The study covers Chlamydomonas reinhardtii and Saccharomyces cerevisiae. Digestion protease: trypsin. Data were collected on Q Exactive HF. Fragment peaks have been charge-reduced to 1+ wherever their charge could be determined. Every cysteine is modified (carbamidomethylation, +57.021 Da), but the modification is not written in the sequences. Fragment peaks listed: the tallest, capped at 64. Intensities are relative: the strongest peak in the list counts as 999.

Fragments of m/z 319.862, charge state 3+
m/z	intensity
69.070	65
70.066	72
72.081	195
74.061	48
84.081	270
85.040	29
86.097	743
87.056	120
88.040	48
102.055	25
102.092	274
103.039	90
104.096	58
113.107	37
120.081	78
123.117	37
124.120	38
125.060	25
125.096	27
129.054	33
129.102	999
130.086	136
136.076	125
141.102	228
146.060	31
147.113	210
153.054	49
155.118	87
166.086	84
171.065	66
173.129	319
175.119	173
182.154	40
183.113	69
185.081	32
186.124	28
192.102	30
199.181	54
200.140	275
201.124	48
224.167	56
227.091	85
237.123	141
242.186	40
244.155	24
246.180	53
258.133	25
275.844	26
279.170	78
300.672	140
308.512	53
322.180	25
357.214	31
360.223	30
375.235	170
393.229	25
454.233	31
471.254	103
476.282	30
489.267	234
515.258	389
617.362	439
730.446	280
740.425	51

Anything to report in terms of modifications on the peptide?
Nope.

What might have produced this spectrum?
1. NIIKENVK	99%

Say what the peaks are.
147.113 → y1
74.061 → y1^2
246.180 → y2
360.223 → y3
489.267 → y4
617.362 → y5
730.446 → y6
244.155 → y6^3
129.102 → y1-H2O
130.086 → y1-NH3
471.254 → y4-H2O
300.672 → y5-NH3^2
357.214 → y6-NH3^2
87.056 → a1
200.140 → a2
72.081 → imm V
84.081 → imm K-NH3
86.097 → imm L/I
102.055 → imm E